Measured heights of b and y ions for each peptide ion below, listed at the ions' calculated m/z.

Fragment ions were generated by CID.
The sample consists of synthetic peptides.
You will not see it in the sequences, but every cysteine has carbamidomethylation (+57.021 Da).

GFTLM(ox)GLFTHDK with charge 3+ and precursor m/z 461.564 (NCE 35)
147.1128 1 y1
200.1030 1 y3++
205.0972 8 b2
262.1397 2 y2
306.1448 4 b3
324.1610 5 y5++
399.1987 3 y3
419.2289 3 b4
482.7315 8 y8++
500.2463 5 y4
539.2735 16 y9++
561.2761 1 b10++
566.2643 1 b5
589.7974 100 y10++
618.7896 2 b11++
623.2858 3 b6
647.3148 6 y5
663.3315 2 y11++
736.3698 1 b7
760.3988 1 y6
817.4203 1 y7
883.4382 1 b8
964.4557 1 y8
1077.5398 1 y9

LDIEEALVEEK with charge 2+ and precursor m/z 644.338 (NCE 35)
229.1183 15 b2
276.1554 13 y2
342.2024 13 b3
405.1980 80 y3
409.2187 1 y7++
471.2449 27 b4
473.7400 1 y8++
504.2664 73 y4
530.2820 65 y9++
587.7955 3 y10++
600.2875 31 b5
617.3505 52 y5
671.3246 36 b6
688.3876 59 y6
784.4087 56 b7
817.4302 90 y7
883.4771 84 b8
946.4728 100 y8
1012.5197 16 b9
1059.5569 74 y9
1141.5623 16 b10
1174.5837 13 y10

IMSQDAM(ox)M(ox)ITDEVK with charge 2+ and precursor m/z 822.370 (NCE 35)
245.1318 2 b2
246.1812 3 y2
332.1638 2 b3
375.2238 6 y3
426.2126 1 y7++
460.2224 3 b4
490.2508 16 y4
499.7303 1 y8++
575.2494 8 b5
591.2985 41 y5
592.7623 11 y10++
646.2865 4 b6
656.7916 13 y11++
700.3076 100 y12++
704.3825 13 y6
765.8279 17 y13++
793.3219 6 b7
851.4179 18 y7
940.3573 4 b8
998.4533 26 y8
1053.4414 14 b9
1069.4904 27 y9
1154.4890 9 b10
1184.5173 42 y10
1269.5160 8 b11
1312.5759 6 y11
1398.5586 8 b12
1399.6079 27 y12
1497.6270 13 b13
1530.6484 1 y13

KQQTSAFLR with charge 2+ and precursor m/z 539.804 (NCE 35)
175.1190 6 y1
257.1608 8 b2
288.2030 9 y2
297.1739 1 y5++
385.2194 3 b3
396.2060 1 b7++
411.7271 1 y7++
435.2714 17 y3
475.7563 16 y8++
486.2671 2 b4
506.3085 14 y4
573.2991 1 b5
593.3406 24 y5
644.3362 2 b6
694.3882 45 y6
791.4046 4 b7
822.4468 100 y7
904.4887 7 b8
950.5054 88 y8

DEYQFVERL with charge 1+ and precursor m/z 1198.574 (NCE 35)
408.1401 1 b3
417.2456 1 y3
516.3140 1 y4
536.1987 2 b4
663.3824 2 y5
683.2672 6 b5
782.3356 3 b6
791.4410 1 y6
911.3781 1 b7
954.5043 54 y7
1067.4792 14 b8
1083.5470 100 y8

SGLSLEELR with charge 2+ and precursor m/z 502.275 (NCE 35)
145.0608 1 b2
175.1190 5 y1
258.1448 19 b3
288.2030 11 y2
330.1898 1 y5++
345.1768 16 b4
373.7058 1 y6++
417.2456 19 y3
430.2478 38 y7++
458.2609 20 b5
546.2882 71 y4
587.3035 7 b6
659.3723 46 y5
716.3461 5 b7
746.4043 100 y6
829.4302 6 b8
859.4883 4 y7
916.5098 1 y8

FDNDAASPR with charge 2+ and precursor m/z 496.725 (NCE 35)
175.1190 4 y1
251.1426 1 y5++
263.1026 34 b2
272.1717 43 y2
308.6561 1 y6++
359.2037 100 y3
365.6776 6 y7++
377.1456 11 b3
423.1910 1 y8++
430.2408 88 y4
492.1725 1 b4
501.2780 9 y5
563.2096 26 b5
616.3049 36 y6
634.2467 29 b6
721.2787 10 b7
730.3478 83 y7
818.3315 1 b8
845.3748 13 y8

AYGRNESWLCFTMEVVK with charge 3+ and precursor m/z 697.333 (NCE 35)
235.1077 2 b2
246.1812 5 y2
303.1700 1 y5++
345.2496 6 y3
346.1616 5 b6++
353.6938 1 y6++
389.6776 2 b7++
427.2280 12 y7++
448.2303 7 b4
474.2922 19 y4
482.7172 14 b8++
507.2434 38 y8++
539.2593 65 b9++
562.2732 30 b5
563.7854 40 y9++
605.3327 48 y5
619.2746 67 b10++
656.8251 20 y10++
691.3158 13 b6
692.8088 2 b11++
700.3411 1 y11++
706.3804 40 y6
743.3326 28 b12++
764.8624 8 y12++
778.3478 25 b7
808.8528 13 b13++
821.8839 5 y13++
853.4488 100 y7
873.3741 18 b14++
922.9084 42 b15++
928.4451 30 y15++
964.4272 36 b8
972.4426 46 b16++
1009.9768 3 y16++
1013.4794 92 y8
1077.5112 24 b9
1126.5635 19 y9
1237.5419 3 b10
1312.6428 1 y10
1384.6102 1 b11
1485.6580 1 b12
1616.6985 1 b13
1642.7604 1 y13

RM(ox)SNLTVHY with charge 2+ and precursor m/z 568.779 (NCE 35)
182.0812 1 y1
253.1130 1 b4++
304.1438 1 b2
309.6550 1 b5++
319.1401 42 y2
360.1789 1 b6++
373.6952 1 y6++
391.1758 1 b3
409.7131 1 b7++
417.2112 1 y7++
418.2085 5 y3
478.2426 97 b8++
490.7289 1 y8++
505.2188 1 b4
519.2562 4 y4
618.3028 5 b5
632.3402 1 y5
719.3505 12 b6
746.3832 1 y6
818.4189 100 b7
833.4152 1 y7
955.4778 1 b8
980.4506 1 y8

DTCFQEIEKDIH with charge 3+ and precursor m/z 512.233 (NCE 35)
156.0768 5 y1
217.0819 13 b2
256.6450 1 y4++
269.1608 25 y2
321.1663 1 y5++
377.1125 5 b3
377.7083 7 y6++
384.1878 1 y3
442.2296 8 y7++
506.2589 13 y8++
512.2827 1 y4
524.1810 1 b4
576.2555 2 b9++
579.7931 79 y9++
633.7690 9 b10++
641.3253 3 y5
652.2396 2 b5
659.8085 100 y10++
690.3110 2 b11++
710.3323 1 y11++
754.4094 1 y6
781.2821 1 b6
883.4520 1 y7
894.3662 1 b7
1011.5106 1 y8
1023.4088 1 b8
1266.5306 1 b10

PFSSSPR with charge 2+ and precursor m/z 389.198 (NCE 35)
175.1190 4 y1
245.1284 29 b2
267.1375 1 y5++
272.1717 5 y2
332.1605 12 b3
340.6718 2 y6++
359.2037 8 y3
419.1925 2 b4
446.2358 14 y4
506.2245 2 b5
533.2678 100 y5
603.2773 1 b6
680.3362 23 y6

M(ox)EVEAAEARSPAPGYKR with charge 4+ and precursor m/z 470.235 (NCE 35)
152.1106 1 y2++
156.0973 1 y3+++
175.1044 3 y4+++
175.1190 3 y1
207.4553 1 y5+++
231.1344 1 y6+++
233.6423 1 y3++
262.1530 1 y4++
263.4853 1 y7+++
277.0853 15 b2
292.4960 1 y8+++
303.2139 1 y2
310.6794 37 y5++
344.5297 1 y9+++
346.1979 1 y6++
368.2087 100 y10+++
376.1537 20 b3
394.7243 3 y7++
411.2229 12 y11+++
434.9019 1 y12+++
438.2403 12 y8++
458.5810 27 y13+++
466.2773 1 y3
502.2293 91 b9++
505.1963 3 b4
516.2909 2 y9++
523.2987 11 y4
545.7453 4 b10++
551.8094 12 y10++
576.2334 5 b5
577.6322 14 y16+++
594.2717 2 b11++
616.3307 13 y11++
620.3515 25 y5
629.7902 11 b12++
647.2705 3 b6
651.8493 16 y12++
678.3167 1 b13++
687.3679 39 y13++
691.3886 1 y6
751.8892 9 y14++
776.3131 6 b7
788.3590 1 b15++
788.4413 1 y7
801.4233 1 y15++
847.3502 1 b8
852.4065 1 b16++
875.4734 1 y8
1003.4513 1 b9
1031.5745 1 y9
1090.4834 1 b10

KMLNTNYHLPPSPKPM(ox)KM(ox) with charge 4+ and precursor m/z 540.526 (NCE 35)
166.0532 3 y1
187.1170 1 b3++
221.0954 1 y3++
244.1385 1 b4++
255.1329 1 y6+++
260.1427 1 b2
269.6218 1 y4++
284.1436 1 y7+++
294.1482 3 y2
316.4945 1 y8+++
333.6693 1 y5++
334.8324 1 b8+++
348.8454 2 y9+++
372.5271 1 b9+++
373.2268 3 b3
382.1957 2 y6++
386.5401 1 y10+++
425.7117 2 y7++
432.2264 5 y11+++
433.2155 4 b7++
437.2289 2 b11+++
441.1836 3 y3
466.2396 17 b12+++
474.2381 9 y8++
486.5808 5 y12+++
498.5905 3 b13+++
501.7449 10 b8++
522.7645 28 y9++
524.5952 100 y13+++
541.2888 1 b14+++
558.2777 10 y14+++
558.2869 10 b9++
573.6398 3 b15+++
579.3065 9 y10++
588.3174 1 b5
596.2920 2 y15+++
606.8134 6 b10++
633.9867 14 y16+++
647.8359 3 y11++
655.3397 2 b11++
665.3499 16 b17+++
666.3314 10 y5
677.6669 56 y17+++
698.8557 10 b12++
702.3604 2 b6
729.3676 4 y12++
747.3821 5 b13++
763.3841 2 y6
786.3891 1 y13++
811.4296 2 b14++
850.4161 1 y7
865.4236 4 b7
893.9344 4 y15++
933.4737 3 b16++
947.4689 1 y8
950.4764 1 y16++
997.5212 1 b17++
1002.4825 2 b8
1044.5216 1 y9
1115.5667 4 b9
1157.6057 1 y10
1212.6194 1 b10
1294.6647 1 y11
1309.6721 1 b11
1396.7042 1 b12